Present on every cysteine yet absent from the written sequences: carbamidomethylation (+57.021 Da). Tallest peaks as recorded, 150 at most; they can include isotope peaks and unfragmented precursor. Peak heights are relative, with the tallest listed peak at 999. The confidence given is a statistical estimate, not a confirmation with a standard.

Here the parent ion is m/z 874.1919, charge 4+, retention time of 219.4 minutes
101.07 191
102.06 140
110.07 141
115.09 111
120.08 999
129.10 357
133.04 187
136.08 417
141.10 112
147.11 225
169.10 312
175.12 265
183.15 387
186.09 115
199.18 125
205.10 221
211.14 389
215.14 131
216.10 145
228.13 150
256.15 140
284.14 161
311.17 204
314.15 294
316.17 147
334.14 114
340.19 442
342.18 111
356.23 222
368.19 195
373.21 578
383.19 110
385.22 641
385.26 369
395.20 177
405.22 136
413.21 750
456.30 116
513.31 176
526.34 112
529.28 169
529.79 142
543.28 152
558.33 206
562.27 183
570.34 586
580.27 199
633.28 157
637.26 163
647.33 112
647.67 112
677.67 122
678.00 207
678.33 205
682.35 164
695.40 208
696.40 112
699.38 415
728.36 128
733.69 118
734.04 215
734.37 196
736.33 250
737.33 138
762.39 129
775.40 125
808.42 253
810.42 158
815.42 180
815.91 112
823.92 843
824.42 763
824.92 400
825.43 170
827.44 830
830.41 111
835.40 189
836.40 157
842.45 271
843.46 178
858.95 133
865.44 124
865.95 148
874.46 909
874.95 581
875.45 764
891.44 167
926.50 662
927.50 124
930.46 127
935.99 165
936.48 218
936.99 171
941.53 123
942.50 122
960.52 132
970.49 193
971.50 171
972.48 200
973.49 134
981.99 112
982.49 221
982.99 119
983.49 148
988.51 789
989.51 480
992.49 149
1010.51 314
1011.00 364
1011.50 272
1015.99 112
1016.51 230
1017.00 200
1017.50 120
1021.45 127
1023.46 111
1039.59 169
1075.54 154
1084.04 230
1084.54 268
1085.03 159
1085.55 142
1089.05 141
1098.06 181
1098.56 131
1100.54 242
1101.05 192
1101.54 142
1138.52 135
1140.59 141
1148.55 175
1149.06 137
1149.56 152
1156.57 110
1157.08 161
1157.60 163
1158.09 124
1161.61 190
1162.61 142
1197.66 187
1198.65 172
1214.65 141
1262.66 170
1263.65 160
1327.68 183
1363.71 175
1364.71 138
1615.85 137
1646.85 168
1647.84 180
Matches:
- FGEEGLKGGIPLEFGSQTPWTTGYVFHGKPEK, very strong
Modifications: none
Precursor error: +0.9 ppm
From protein: DnaJ homolog subfamily B member 13 (DNAJB13, P59910)
Residues the ladder does not order: F1-G2, E4-L6, K7-I10, S16-T18, G23-Y24, G28-K29, P30-E31
Annotated peaks: 101.07 (immonium Q) | 102.06 (immonium E) | 110.07 (immonium H) | 120.08 (immonium F) | 129.10 (y1-H2O) | 136.08 (immonium Y) | 147.11 (y1) | 205.10 (b2) | 228.13 (internal GGI) | 334.14 (b3) | 340.19 (internal PLE) | 356.23 (internal GLKG) | 373.21 (y3) | 413.21 (y7-NH3^2+) | 543.28 (b11^2+) | 558.33 (y5) | 633.28 (b6) | 682.35 (y12^2+) | 695.40 (y6) | 696.40 (y6 isotope) | 775.40 (y13^2+) | 815.42 (y14-NH3^2+) | 823.92 (y14^2+) | 824.42 (y14^2+ isotope) | 824.92 (y14^2+ 2nd isotope) | 825.43 (y14^2+ 3rd isotope) | 842.45 (y7) | 843.46 (y7 isotope) | 865.44 (b17-NH3^2+) | 865.95 (b17-NH3^2+ isotope) | 941.53 (y8) | 960.52 (a10) | 970.49 (b10-H2O) | 971.50 (b10-H2O isotope) | 981.99 (y17^2+) | 982.49 (y17^2+ isotope) | 982.99 (y17^2+ 2nd isotope) | 983.49 (y17^2+ 3rd isotope) | 988.51 (b10) | 989.51 (b10 isotope) | 1010.51 (y18^2+) | 1011.00 (y18^2+ isotope) | 1011.50 (y18^2+ 2nd isotope) | 1075.54 (y19-NH3^2+) | 1084.04 (y19^2+) | 1084.54 (y19^2+ isotope) | 1085.03 (y19^2+ 2nd isotope) | 1148.55 (y20^2+) | 1161.61 (y10) | 1162.61 (y10 isotope) | 1198.65 (b12) | 1262.66 (y11) | 1263.65 (y11 isotope) | 1327.68 (b13) | 1363.71 (y12) | 1364.71 (y12 isotope) | 1646.85 (y14) | 1647.84 (y14 isotope)

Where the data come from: The sample comes from Homo sapiens. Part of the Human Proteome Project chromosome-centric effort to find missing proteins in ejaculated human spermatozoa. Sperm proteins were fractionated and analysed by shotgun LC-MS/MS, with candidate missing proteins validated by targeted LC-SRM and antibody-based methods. Sample conditions: material: ejaculated spermatozoa. Protease: trypsin. Fragmentation | HCD.